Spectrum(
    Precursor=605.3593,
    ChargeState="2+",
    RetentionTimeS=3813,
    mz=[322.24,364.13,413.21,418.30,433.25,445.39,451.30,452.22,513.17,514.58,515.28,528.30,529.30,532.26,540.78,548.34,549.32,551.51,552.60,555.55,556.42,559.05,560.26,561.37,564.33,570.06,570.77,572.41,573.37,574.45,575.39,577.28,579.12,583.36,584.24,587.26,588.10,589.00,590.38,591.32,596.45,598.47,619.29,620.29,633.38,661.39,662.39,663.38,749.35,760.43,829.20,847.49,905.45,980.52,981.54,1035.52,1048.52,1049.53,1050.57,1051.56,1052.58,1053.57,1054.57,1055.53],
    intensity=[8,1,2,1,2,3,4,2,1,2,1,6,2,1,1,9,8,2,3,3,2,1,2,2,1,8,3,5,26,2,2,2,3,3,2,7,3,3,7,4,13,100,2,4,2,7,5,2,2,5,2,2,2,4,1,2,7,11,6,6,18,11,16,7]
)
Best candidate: (+304.21)-GVSIVSSTR
Probability: 90%
Elemental formula: C45[13C]7H93N13[15N]2O17 | Protein's organism: Homo sapiens | Precursor neutral mass: 1208.704 Da
Peak assignments:
mz,ion
548.34,b3
549.32,y5
596.45,parent-H2O^2
661.39,b4
749.35,y7
760.43,b5

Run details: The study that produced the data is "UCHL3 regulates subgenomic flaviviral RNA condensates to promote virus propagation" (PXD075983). organism=Homo sapiens. Sample details: strain: HEK293; material: streptavidin pulldown of cell lysate; extract: biotinylated proteins (BASU proximity labelling, streptavidin enrichment); mixed conditions: ZIKV sfRNA-BoxB or control RNA motif, Zika virus or mock infection. The proteins underwent trypsin digestion. Recorded with CID fragmentation (instrument: Q Exactive HF). MS2 resolution: low (0.5 m/z tolerance).